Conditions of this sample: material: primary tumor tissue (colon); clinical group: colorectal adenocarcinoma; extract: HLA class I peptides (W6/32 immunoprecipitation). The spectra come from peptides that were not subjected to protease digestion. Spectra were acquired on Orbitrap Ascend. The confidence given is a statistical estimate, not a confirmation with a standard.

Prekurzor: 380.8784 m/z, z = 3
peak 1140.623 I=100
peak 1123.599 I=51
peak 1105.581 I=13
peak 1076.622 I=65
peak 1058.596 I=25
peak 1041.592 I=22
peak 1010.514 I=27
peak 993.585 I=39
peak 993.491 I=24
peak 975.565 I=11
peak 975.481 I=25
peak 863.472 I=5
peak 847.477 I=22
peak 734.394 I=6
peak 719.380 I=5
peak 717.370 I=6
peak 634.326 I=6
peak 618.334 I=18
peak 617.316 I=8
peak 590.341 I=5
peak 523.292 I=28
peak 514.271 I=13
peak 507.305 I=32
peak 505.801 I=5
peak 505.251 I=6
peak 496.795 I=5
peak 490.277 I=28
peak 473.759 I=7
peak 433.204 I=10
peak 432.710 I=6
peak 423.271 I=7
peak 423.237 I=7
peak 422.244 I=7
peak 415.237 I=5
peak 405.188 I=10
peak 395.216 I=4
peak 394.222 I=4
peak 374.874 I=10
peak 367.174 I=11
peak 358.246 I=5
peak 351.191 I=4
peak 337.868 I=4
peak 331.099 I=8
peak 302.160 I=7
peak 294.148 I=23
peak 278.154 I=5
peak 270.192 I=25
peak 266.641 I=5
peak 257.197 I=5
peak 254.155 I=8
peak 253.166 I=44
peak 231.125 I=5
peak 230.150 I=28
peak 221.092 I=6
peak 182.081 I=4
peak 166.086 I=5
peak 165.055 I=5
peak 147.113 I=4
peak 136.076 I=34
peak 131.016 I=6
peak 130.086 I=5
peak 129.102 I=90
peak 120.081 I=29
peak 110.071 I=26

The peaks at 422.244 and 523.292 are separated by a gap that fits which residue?
That is a gap of 101.048, so it matches threonine (T) (residue mass 101.048).

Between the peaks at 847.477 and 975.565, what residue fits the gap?
It works out to 128.088, which fits lysine (K) (residue mass 128.095).

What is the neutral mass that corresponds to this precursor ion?
Evaluating 3 × (m/z − 1.00728) gives 1139.613 Da.

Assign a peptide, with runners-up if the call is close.
#1 IRYGQTKKM(ox) 99%

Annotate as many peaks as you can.
| m/z | ion |
|---|---|
| 294.148 | y2 |
| 422.244 | y3 |
| 523.292 | y4 |
| 514.271 | y8 2+ |
| 270.192 | b2 |
| 490.277 | b4 |
| 618.334 | b5 |
| 719.380 | b6 |
| 847.477 | b7 |
| 975.565 | b8 |
| 230.150 | y2-CH4SO |
| 358.246 | y3-CH4SO |
| 634.326 | y5-NH3 |
| 1010.514 | y8-NH3 |
| 253.166 | b2-NH3 |
| 351.191 | b6-H2O 2+ |
| 590.341 | a5 |
| 374.874 | precursor-H2O 3+ |
| 1140.623 | precursor |
| 505.251 | int. RYGQ |
| 136.076 | Y immonium |

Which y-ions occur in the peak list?
y2, y3, y4 and y8.

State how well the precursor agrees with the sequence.
The deviation from the calculated m/z of 380.8780 is +1.1 ppm.